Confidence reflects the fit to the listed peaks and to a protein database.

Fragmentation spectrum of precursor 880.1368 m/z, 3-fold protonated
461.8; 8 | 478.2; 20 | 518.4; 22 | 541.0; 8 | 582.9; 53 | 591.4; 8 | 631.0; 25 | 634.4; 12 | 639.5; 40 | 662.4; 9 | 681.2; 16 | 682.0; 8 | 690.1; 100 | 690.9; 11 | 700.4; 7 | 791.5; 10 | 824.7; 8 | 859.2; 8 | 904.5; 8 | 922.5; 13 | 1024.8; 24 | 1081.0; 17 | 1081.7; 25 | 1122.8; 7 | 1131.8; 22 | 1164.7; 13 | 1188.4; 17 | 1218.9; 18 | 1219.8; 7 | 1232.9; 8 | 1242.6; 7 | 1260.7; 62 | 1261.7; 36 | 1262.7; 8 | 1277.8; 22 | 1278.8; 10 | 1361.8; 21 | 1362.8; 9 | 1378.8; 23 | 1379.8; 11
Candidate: [TMTpro]-VMVC[Carbamidomethyl]QLEITPATSLEALTMAR
Confidence in the match: secure, 99%
Not ruled out: n/a
Modifications: a TMTpro tag on the N-terminus and carbamidomethylation on C4
Backbone bonds with an ion: 13 of 20
Interpreted peaks: [(461.8, "b5++"), (478.2, "y4"), (518.4, "b6++ or b2-NH3"), (591.4, "y5"), (631.0, "y12++"), (634.4, "b3"), (639.5, "b8++"), (662.4, "y6"), (690.1, "b9++"), (791.5, "y7"), (824.7, "b12++"), (859.2, "y16++ or b13-H2O++"), (904.5, "y8"), (922.5, "b5"), (1024.8, "b16++"), (1081.0, "b17++"), (1122.8, "b18-H2O++"), (1131.8, "b18++"), (1164.7, "b7"), (1188.4, "b19-H2O++"), (1232.9, "b20++"), (1260.7, "y12"), (1261.7, "y12 13C"), (1277.8, "b8"), (1278.8, "b8 13C"), (1361.8, "y13"), (1362.8, "y13 13C"), (1378.8, "b9"), (1379.8, "b9 13C")]

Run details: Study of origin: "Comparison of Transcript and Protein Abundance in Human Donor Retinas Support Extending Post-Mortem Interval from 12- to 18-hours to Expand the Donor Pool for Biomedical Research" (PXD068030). The analysed material came from Homo sapiens. Sample details: material: retina (macular punch inferior to fovea); mixed in multiplex: post-mortem interval 12 h and 18 h, 7 donors; fraction: high pH fraction 30% acetonitrile. Enzyme: trypsin. MS2 spectra: CID, acquired on Orbitrap Eclipse. Expect fragment mass errors of up to 0.5 m/z.